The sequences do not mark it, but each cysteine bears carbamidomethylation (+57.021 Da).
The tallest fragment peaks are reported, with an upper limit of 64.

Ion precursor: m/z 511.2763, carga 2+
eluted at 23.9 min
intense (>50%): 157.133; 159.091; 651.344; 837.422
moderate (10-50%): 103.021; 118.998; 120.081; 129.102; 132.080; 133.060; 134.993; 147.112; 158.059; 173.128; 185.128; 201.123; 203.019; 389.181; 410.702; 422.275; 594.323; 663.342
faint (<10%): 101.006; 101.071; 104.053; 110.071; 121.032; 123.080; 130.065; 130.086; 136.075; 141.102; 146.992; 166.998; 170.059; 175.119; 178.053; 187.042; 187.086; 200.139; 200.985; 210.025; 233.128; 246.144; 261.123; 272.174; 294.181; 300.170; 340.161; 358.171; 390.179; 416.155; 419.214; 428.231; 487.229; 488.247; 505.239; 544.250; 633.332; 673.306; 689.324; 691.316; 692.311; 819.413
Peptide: ALWGGDKFK
Estimated confidence: 99%
Mods: none | Elemental formula: C49H72N12O12 | Mass error: -1.2 ppm | Share of listed intensity explained: 55% | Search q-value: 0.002 | Organism: Mus musculus | Neutral mass: 1020.538 Da
What each peak is: 147.112 is y(1), 294.181 is y(2), 422.275 is y(3), 594.323 is y(5), 651.344 is y(6), 837.422 is y(7), 419.214 is y(7) 2+, 185.128 is b(2), 428.231 is b(4), 129.102 is y(1)-H2O, 130.086 is y(1)-NH3, 633.332 is y(6)-H2O, 819.413 is y(7)-H2O, 410.702 is y(7)-NH3 2+, 157.133 is a(2), 272.174 is int. LW-CO, 300.170 is int. LW, 358.171 is int. GGDK, 416.155 is int. WGGD, 120.081 is F immonium, 159.091 is W immonium

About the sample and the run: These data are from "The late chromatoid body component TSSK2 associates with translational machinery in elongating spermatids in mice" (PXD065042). Species sampled: Mus musculus. Sample conditions: strain: C57BL/6; material: testis lysate; treatment: anti-TSSK2 immunoprecipitation; extract: co-immunoprecipitation on Protein G beads. Cleaved with trypsin. These are HCD spectra acquired on Q Exactive HF.